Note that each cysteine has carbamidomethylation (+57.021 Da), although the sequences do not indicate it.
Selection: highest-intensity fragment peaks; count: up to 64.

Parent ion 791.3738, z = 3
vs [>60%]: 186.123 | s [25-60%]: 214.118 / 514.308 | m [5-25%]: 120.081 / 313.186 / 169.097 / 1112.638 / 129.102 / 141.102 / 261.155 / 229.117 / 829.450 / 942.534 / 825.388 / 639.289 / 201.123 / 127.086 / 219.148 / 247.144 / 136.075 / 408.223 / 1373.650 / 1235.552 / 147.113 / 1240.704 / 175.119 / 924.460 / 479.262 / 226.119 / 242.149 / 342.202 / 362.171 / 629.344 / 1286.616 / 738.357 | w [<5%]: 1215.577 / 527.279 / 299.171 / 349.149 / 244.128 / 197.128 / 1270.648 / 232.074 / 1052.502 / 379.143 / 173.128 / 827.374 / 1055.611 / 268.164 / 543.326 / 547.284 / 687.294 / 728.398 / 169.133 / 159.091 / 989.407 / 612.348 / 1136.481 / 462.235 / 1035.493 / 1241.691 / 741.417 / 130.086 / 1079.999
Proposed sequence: NVVFVDMGHSAYQVSVCAFNK
ID confidence: secure, 99%
Chemical formula: C105H158N28O31S2; Precursor mass error: -3.9 ppm; Explained intensity: 57%; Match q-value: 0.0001; Precursor neutral mass: 2371.100 Da; Order not fixed by the main ion series: N1-V2, F4-H9, Y12-Q13
What each peak is: Imm-F at 120.081 | y1-18 at 129.102 | y1-17 at 130.086 | Imm-Y at 136.075 | y1 at 147.113 | a2 at 186.123 | b2 at 214.118 | internal-VF-28 at 219.148 | internal-CA at 232.074 | y2-17 at 244.128 | internal-VF at 247.144 | y2 at 261.155 | b3 at 313.186 | internal-FVD at 362.171 | internal-CAF at 379.143 | y3 at 408.223 | y4-17 at 462.235 | y4 at 479.262 | y5 at 639.289 | y6 at 738.357 | y7 at 825.388 | y8 at 924.460 | y9-17 at 1035.493 | y19^2+ at 1079.999 | y10 at 1215.577 | y11 at 1286.616 | y12 at 1373.650

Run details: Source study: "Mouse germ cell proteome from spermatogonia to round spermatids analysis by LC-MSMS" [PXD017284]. The sample was taken from Mus musculus. The sample: material: male germ cells; fraction: fraction 5. The peptides come from proteins digested with trypsin. Acquired on Q Exactive HF with HCD.